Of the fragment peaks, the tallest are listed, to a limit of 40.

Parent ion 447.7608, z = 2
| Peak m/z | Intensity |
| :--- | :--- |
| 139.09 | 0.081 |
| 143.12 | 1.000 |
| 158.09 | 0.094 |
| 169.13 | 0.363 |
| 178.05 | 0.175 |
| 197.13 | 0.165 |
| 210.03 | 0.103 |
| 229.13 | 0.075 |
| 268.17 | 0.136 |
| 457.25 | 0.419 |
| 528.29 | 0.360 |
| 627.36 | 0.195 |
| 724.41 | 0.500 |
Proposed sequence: GLPVAPAGGR [highly likely, 90%]
Chemical formula: C39H67N13O11; Explained intensity: 90%; Bond coverage: 4 of 9; Order not fixed by the main ion series: G1-L2, P6-R10
Explained peaks: 143.12 = a2, 158.09 = y1-17, 169.13 = PV-28 internal, 197.13 = PV internal, 229.13 = y5^2, 268.17 = b3, 457.25 = y5, 528.29 = y6, 627.36 = y7, 724.41 = y8

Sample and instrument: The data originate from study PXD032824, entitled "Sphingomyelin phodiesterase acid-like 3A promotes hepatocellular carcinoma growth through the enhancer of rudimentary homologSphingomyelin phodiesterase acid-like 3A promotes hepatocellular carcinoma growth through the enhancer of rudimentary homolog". Sample details: organism: Homo sapiens; strain: Huh7; material: cell lysate; genotype: overexpression of 3xFlag-SMPDL3A; treatment: Flag pull-down; extract: Flag co-immunoprecipitate, gel band. Digestion was done with trypsin. Acquired on Q Exactive HF with HCD.